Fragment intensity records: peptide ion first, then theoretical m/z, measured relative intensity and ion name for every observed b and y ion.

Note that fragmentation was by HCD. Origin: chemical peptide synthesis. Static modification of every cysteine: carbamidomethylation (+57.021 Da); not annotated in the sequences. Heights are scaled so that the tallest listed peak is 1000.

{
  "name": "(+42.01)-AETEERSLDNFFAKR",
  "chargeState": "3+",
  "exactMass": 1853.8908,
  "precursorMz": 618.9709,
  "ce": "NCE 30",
  "peakList": [[175.119, 260, "y1"], [243.098, 180, "b2"], [261.163, 110, "y4++"], [303.214, 50, "y2"], [334.698, 90, "y5++"], [344.145, 50, "b3"], [374.251, 180, "y3"], [391.719, 210, "y6++"], [449.233, 40, "y7++"], [505.775, 130, "y8++"], [521.319, 440, "y4"], [627.341, 130, "y10++"], [668.388, 120, "y5"], [691.862, 270, "y11++"], [756.384, 580, "y12++"], [782.431, 120, "y6"], [806.908, 1000, "y13++"], [845.364, 70, "b7"], [871.429, 480, "y14++"], [897.458, 90, "y7"], [1010.542, 50, "y8"], [1073.475, 160, "b9"], [1187.517, 140, "b10"]]
}

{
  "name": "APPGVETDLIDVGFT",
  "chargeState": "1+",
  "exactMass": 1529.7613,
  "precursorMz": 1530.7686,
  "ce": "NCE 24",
  "peakList": [[422.240, 20, "b5"], [551.282, 30, "b6"], [652.330, 40, "b7"], [767.357, 100, "b8"], [880.441, 190, "b9"], [980.494, 20, "y9"], [993.525, 520, "b10"], [1108.552, 370, "b11"], [1109.536, 40, "y10"], [1207.620, 1000, "b12"], [1208.604, 50, "y11"], [1264.642, 180, "b13"], [1265.626, 10, "y12"], [1362.679, 160, "y13"], [1411.710, 370, "b14"], [1459.731, 70, "y14"]]
}

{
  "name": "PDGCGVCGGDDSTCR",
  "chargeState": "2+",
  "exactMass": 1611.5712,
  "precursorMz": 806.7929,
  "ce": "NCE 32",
  "peakList": [[175.119, 100, "y1"], [213.087, 180, "b2"], [270.108, 190, "b3"], [335.150, 60, "y2"], [430.139, 140, "b4"], [436.197, 20, "y3"], [487.161, 90, "b5"], [514.182, 30, "y9++"], [523.229, 340, "y4"], [586.229, 150, "b6"], [638.256, 250, "y5"], [753.283, 80, "y6"], [810.305, 130, "y7"], [867.326, 530, "y8"], [975.329, 20, "b10"], [1027.357, 1000, "y9"], [1090.356, 20, "b11"], [1126.425, 150, "y10"], [1183.447, 380, "y11"], [1343.477, 80, "y12"], [1400.499, 160, "y13"], [1515.526, 120, "y14"]]
}

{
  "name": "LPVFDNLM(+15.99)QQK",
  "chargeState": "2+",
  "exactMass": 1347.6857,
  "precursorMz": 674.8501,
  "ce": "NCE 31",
  "peakList": [[147.113, 560, "y1"], [211.144, 900, "b2"], [275.171, 140, "y2"], [310.213, 290, "b3"], [403.230, 160, "y3"], [457.281, 90, "b4"], [520.247, 50, "y8++"], [550.265, 260, "y4"], [569.782, 130, "y9++"], [572.308, 100, "b5"], [618.308, 880, "y10++"], [663.349, 140, "y5"], [686.351, 130, "b6"], [777.392, 330, "y6"], [892.419, 500, "y7"], [1039.488, 1000, "y8"], [1138.556, 390, "y9"], [1235.609, 110, "y10"]]
}

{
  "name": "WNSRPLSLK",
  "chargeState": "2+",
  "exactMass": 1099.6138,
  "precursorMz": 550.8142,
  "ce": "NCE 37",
  "peakList": [[147.113, 1000, "y1"], [260.197, 250, "y2"], [272.635, 10, "b4++"], [301.130, 100, "b2"], [321.161, 20, "b5++"], [347.229, 180, "y3"], [377.703, 20, "b6++"], [388.162, 20, "b3"], [400.753, 20, "y7++"], [421.219, 50, "b7++"], [457.775, 90, "y8++"], [460.313, 20, "y4"], [544.263, 310, "b4"], [557.366, 200, "y5"], [641.315, 20, "b5"], [713.467, 50, "y6"], [754.399, 150, "b6"], [800.499, 530, "y7"], [841.432, 700, "b7"], [914.542, 880, "y8"], [954.516, 270, "b8"]]
}

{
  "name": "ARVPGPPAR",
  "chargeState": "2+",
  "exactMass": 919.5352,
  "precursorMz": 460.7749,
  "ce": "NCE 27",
  "peakList": [[175.119, 510, "y1"], [228.146, 320, "b2"], [289.674, 150, "b6++"], [297.672, 240, "y6++"], [327.214, 300, "b3"], [338.200, 130, "b7++"], [347.206, 50, "y7++"], [440.262, 110, "y4"], [481.288, 280, "b5"], [497.283, 100, "y5"], [578.341, 80, "b6"], [594.336, 1000, "y6"], [693.404, 620, "y7"], [746.431, 450, "b8"]]
}